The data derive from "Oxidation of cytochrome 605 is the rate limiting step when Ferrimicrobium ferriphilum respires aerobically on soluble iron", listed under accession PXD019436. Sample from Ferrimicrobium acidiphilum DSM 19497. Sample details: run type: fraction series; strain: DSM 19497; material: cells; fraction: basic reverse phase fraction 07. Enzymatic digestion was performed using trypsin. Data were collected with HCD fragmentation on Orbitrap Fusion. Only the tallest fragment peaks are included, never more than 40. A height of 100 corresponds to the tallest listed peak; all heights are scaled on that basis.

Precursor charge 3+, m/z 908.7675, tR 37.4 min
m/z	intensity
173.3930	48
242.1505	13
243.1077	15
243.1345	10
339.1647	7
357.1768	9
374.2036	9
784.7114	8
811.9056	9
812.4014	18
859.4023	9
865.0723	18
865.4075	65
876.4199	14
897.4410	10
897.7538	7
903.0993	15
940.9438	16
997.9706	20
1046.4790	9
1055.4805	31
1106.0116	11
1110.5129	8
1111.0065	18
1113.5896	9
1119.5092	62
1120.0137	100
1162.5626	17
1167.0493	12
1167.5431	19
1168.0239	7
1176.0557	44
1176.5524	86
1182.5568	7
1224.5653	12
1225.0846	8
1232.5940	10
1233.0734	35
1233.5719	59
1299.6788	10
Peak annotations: y3 +NQL = 374.2036 | y19++ = 1106.0116 | b10 = 1113.5896 | b11 +W = 1299.6788 | b14++ +HGE = 811.9056 | b15++ +E = 876.4199 | b16++ +E = 940.9438 | b17++ +N = 997.9706 | b18++ +D = 1055.4805 | b19++ +Q = 1119.5092 | b20++ +L = 1176.0557 | b21++ +N = 1233.0734 | y2-H2O = 242.1505 | y2-NH3 = 243.1345 | y3-NH3 = 357.1768 | b18-H2O++ = 1046.4790 | b19-H2O++ = 1110.5129 | b19-NH3++ = 1111.0065 | b20-H2O++ = 1167.0493 | b20-NH3++ = 1167.5431 | b21-NH3++ = 1224.5653 | parent-NH3+++ = 903.0993 | internal NQ = 243.1077 | b19++ isotope = 1120.0137 | b20++ isotope = 1176.5524 | b21++ isotope = 1233.5719
Top hit: ERVEQSLASIWHGEEENDQLNQL [0.99]
Elemental formula: C115H178N34O43
Share of listed intensity explained: 73%
Cleavages seen: 11 of 22
Protein: NAD-specific glutamate dehydrogenase (gdhB, A0A0D8FYP6)
Protein's organism: Ferrimicrobium acidiphilum
Specificity: one end was not made by the enzyme
Stretches of unproven order: E1-E4, Q5-I10, H12-E14, Q22-L23